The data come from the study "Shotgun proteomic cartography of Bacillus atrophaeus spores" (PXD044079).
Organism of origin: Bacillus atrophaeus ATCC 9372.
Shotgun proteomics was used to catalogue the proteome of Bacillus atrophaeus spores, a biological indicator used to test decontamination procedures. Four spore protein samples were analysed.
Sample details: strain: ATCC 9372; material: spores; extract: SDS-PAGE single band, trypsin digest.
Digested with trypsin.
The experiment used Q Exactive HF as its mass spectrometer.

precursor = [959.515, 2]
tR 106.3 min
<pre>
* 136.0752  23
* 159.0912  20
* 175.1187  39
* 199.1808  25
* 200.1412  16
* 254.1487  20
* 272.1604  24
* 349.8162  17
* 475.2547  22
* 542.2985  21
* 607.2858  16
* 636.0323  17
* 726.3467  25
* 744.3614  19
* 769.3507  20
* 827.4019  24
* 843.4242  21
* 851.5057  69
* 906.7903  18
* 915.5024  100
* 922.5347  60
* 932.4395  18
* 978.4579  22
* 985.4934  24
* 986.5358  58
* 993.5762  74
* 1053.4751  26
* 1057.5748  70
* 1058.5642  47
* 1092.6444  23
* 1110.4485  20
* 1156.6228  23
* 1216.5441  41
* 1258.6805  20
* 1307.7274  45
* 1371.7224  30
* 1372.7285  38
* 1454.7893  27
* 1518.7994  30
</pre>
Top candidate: GTIQFGGTVAAPIVGNIM[+15.9949]R, 90%
Elemental formula: C84H140N24O25S | Calculated monoisotopic mass: 1917.0142 Da | Intensity explained: 63% | Cleavages seen: 8 of 18 | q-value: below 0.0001
Assigned peaks: 175.1187 = y1; 915.5024 = y8; 986.5358 = y9; 1057.5748 = y10; 1156.6228 = y11; 1371.7224 = y14; 1518.7994 = y15; 272.1604 = b3; 542.2985 = y5-CH4SO; 851.5057 = y8-CH4SO; 922.5347 = y9-CH4SO; 993.5762 = y10-CH4SO; 1092.6444 = y11-CH4SO; 1307.7274 = y14-CH4SO; 254.1487 = b3-H2O; 744.3614 = b8-H2O; 843.4242 = b9-H2O; 985.4934 = b11-H2O; 1372.7285 = y14 isotope